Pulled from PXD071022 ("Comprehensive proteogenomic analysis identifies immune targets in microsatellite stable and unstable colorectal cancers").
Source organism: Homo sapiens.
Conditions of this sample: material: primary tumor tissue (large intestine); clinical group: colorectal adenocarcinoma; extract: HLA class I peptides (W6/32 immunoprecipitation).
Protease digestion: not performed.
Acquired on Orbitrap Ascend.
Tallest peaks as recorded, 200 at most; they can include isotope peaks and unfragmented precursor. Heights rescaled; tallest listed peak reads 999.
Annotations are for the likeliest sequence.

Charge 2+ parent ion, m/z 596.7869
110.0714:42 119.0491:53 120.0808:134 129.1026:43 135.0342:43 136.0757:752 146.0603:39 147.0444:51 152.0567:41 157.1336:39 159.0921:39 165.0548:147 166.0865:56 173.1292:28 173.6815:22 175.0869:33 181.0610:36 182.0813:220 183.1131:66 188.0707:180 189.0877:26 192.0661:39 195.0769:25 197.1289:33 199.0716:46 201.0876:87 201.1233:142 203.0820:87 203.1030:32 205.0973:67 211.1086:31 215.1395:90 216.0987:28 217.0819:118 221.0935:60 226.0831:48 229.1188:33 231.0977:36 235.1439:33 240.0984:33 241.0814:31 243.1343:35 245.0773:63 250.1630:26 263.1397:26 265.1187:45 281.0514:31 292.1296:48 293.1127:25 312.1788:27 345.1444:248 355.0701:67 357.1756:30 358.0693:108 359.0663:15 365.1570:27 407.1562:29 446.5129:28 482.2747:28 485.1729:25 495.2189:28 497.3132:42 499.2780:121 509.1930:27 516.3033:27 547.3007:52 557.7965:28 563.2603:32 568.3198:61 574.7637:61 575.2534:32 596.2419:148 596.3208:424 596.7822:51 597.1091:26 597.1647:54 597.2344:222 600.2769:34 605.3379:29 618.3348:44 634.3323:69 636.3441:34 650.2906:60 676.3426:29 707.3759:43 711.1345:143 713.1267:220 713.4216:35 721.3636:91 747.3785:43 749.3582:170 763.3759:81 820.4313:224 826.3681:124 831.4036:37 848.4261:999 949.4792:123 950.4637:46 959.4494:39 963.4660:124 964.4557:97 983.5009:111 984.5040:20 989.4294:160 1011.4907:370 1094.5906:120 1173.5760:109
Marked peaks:
182.0813 y(1)
345.1444 y(2)
949.4792 y(7)
407.1562 b(3)
563.2603 b(4)
650.2906 b(5)
749.3582 b(6)
848.4261 b(7)
1011.4907 b(8)
226.0831 b(2)-18
831.4036 b(7)-17
216.0987 a(2)
721.3636 a(6)
820.4313 a(7)
983.5009 a(8)
596.7822 precursor^2
136.0757 imm. Y
984.5040 a(8) M+1
Peptide: NEYRSVVYY (near certain, 99%)
Modifications: none | Molecular formula: C55H77N13O17 | Precursor error: +2.7 ppm | Explained intensity: 38% | Backbone bonds with an ion: 7 of 8 | From protein: Dedicator of cytokinesis protein 2 (DOCK2, Q92608) | Protein positions: 474-482 | Precursor neutral mass: 1191.559 Da